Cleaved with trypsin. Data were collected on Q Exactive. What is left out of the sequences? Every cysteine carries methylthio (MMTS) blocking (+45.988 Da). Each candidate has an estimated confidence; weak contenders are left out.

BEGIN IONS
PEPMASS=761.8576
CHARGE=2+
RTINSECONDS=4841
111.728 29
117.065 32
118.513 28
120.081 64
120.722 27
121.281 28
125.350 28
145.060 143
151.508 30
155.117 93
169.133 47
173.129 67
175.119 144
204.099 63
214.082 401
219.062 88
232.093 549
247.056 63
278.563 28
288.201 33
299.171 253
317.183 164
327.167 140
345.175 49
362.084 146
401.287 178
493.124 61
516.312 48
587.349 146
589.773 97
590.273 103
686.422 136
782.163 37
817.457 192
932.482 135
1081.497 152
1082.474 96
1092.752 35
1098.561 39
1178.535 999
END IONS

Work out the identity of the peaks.
1178.535: y10+
232.093: b3+
214.082: b3-H2O+
817.457: y7+
401.287: y3+
317.183: a4+
587.349: y5+
362.084: internal-PCD
175.119: y1+
145.060: b2+
327.167: b4-H2O+
686.422: y6+
932.482: y8+
590.273: y10++ 13C
589.773: y10++
219.062: internal-PC-CO
204.099: a3+
247.056: internal-PC
493.124: internal-PCDM
345.175: b4+
516.312: y4+
288.201: y2+
117.065: a2+

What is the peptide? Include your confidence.
SGSIPCDMVADILR (high)

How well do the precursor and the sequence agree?
The calculated m/z comes out at 761.8568, for an error of +1.1 ppm.